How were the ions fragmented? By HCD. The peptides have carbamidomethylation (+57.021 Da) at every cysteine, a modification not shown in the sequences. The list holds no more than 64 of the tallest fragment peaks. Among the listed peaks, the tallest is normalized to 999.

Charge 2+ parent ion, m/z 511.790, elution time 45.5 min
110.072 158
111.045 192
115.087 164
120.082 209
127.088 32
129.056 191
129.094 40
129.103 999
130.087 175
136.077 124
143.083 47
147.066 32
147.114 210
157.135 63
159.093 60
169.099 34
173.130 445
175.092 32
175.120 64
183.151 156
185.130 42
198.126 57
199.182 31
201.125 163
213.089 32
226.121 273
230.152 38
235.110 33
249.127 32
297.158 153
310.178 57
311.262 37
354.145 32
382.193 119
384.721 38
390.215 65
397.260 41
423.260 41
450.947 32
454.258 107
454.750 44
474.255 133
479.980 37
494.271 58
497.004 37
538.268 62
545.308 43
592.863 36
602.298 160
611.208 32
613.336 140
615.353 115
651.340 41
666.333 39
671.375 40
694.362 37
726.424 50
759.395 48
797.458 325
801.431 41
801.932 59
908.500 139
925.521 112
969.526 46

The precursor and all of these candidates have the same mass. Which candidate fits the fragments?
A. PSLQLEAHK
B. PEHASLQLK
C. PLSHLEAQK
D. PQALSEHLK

D
Ion types: b and y; matched: 2 for A, 3 for B, 2 for C and 9 for D.

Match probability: 99%
What each peak is:
- y1, 147.11
- y3, 397.26
- y5, 613.34
- y6, 726.42
- y7, 797.46
- y8, 925.52
- b2, 226.12
- b3, 297.16
- b7++, 382.19
- y1-H2O, 129.10
- y1-NH3, 130.09
- y8-NH3, 908.50
- y8-H2O++, 454.26
- y8-NH3++, 454.75
- a2, 198.13
- internal SEH, 354.15
- imm H, 110.07